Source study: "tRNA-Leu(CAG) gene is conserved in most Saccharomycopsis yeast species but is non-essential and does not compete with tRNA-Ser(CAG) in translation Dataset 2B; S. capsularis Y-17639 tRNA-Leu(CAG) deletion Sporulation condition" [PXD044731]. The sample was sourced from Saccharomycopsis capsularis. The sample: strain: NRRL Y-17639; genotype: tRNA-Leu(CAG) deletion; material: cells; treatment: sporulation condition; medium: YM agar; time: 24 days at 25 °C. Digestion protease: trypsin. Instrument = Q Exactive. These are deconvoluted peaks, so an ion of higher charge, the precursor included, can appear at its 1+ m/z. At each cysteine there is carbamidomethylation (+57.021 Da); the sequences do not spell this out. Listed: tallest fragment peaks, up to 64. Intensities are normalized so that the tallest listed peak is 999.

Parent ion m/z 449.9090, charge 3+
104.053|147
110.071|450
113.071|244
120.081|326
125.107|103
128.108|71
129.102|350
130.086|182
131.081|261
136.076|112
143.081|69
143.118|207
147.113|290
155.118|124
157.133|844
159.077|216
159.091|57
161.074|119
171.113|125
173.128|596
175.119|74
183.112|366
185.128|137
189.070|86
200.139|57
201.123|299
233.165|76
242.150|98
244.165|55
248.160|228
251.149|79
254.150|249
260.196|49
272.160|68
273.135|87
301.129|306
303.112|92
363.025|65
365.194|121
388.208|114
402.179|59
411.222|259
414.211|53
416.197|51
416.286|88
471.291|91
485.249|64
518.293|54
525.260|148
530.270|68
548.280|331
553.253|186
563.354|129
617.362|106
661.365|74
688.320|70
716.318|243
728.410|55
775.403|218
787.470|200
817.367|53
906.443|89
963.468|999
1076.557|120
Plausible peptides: {"LSAIGMNIHYTK": "99%"}
Molecular formula: C60H98N16O17S; Calculated monoisotopic mass: 1346.7017 Da; Cleavages seen: 10 of 11; Precursor neutral mass: 1346.705 Da; Stretches of unproven order: L1-S2
Fragment matches:
M immonium	104.053
H immonium	110.071
y1-H2O	129.102
y1-NH3	130.086
SA-CO internal	131.081
Y immonium	136.076
IG-CO internal	143.118
y1	147.113
AI-CO internal	157.133
SA internal	159.077
GM-CO internal	161.074
IG internal	171.113
a2	173.128
b2-H2O	183.112
AI internal	185.128
GM internal	189.070
b2	201.123
AIG internal	242.150
a3	244.165
y2	248.160
IH internal	251.149
b3-H2O	254.150
b3	272.160
HY-CO internal	273.135
HY internal	301.129
GMN internal	303.112
NIH internal	365.194
y6^2	388.208
HYT internal	402.179
y3	411.222
IHY internal	414.211
IGMN internal	416.197
y4-H2O	530.270
y4	548.280
y5	661.365
y6	775.403
y7	906.443
y8	963.468
y9	1076.557